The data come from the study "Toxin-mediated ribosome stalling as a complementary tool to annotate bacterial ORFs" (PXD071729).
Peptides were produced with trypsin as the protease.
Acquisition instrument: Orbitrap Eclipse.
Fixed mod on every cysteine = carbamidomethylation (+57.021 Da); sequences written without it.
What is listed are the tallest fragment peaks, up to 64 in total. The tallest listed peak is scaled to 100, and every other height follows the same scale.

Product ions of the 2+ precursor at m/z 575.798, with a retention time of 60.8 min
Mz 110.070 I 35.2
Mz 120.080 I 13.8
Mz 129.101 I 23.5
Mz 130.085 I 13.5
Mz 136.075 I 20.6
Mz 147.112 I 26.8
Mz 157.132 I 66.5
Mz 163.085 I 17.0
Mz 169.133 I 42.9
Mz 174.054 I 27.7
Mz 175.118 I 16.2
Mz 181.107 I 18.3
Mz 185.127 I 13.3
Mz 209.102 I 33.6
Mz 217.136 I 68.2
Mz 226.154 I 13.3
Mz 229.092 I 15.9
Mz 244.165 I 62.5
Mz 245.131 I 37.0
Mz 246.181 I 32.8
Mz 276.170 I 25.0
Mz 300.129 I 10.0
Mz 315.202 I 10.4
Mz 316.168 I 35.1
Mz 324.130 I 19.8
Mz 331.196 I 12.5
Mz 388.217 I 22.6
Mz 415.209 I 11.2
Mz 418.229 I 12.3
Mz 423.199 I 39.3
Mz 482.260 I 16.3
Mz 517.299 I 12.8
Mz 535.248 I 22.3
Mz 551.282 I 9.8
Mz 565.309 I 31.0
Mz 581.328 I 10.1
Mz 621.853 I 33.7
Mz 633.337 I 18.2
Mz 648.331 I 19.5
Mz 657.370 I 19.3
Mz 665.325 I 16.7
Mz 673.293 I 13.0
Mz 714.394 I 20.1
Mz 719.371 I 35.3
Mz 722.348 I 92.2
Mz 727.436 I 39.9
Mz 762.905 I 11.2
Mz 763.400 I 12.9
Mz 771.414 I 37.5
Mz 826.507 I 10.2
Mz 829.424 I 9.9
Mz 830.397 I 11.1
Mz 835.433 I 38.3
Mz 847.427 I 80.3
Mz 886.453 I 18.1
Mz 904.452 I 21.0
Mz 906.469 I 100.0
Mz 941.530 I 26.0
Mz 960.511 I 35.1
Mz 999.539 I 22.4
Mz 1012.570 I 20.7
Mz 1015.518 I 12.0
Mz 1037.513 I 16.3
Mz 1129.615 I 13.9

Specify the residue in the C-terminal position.
K = lysine.

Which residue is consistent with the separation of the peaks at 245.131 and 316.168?
The interval measures 71.037 and matches alanine (A), residue mass 71.037.

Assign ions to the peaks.
906.469 y10, 722.348 y8, 217.136 a2, 835.433 y9, 245.131 b2, 316.168 b3, 147.112 y1, 129.101 y1-H2O, 388.217 y4, 136.075 imm. Y, 665.325 y7, 1037.513 y11, 130.085 y1-NH3, 331.196 y3, 551.282 y5

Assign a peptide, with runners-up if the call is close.
IMAIGGGYGPSK (prob. 98%)
Looks chimeric with: HADVPIVGDVK/2 at m/z 575.32, with 209.102 b2, 246.181 y2, 324.130 b3, 418.229 y4, 423.199 b4, 517.299 y5, 633.337 b6, 727.436 y7, 826.507 y8, 904.452 b9, 941.530 y9, 1012.570 y10